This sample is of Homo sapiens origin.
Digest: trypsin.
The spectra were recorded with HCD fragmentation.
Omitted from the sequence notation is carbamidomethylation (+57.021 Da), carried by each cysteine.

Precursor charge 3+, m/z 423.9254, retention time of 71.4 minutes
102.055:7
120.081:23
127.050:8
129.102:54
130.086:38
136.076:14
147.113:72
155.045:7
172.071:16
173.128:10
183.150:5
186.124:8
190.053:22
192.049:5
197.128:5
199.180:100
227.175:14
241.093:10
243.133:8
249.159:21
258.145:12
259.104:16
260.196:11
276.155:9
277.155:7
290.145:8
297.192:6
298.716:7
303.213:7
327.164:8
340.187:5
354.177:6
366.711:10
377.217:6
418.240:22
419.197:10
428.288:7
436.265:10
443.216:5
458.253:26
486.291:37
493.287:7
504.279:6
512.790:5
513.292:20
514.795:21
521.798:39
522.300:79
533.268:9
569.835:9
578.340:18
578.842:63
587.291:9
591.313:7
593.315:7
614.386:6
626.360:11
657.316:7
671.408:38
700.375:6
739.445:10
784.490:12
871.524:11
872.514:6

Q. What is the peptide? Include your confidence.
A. LLQRLLDDRK (prob. 98%)

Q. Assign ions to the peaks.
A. y1-H2O (129.102), y1-NH3 (130.086), y1 (147.113), a2 (199.180), b2 (227.175), y2 (303.213), y3 (418.240), y8-H2O++ (513.292), y8++ (522.300), y4 (533.268), y9-H2O++ (569.835), y9++ (578.842)
Another precursor seems to contribute: LIGNSLGKPLEK, 3+, precursor 423.59. Ions: y2 (276.155), y4 (486.291), y5 (614.386), y6 (671.408), y7 (784.490), y8 (871.524)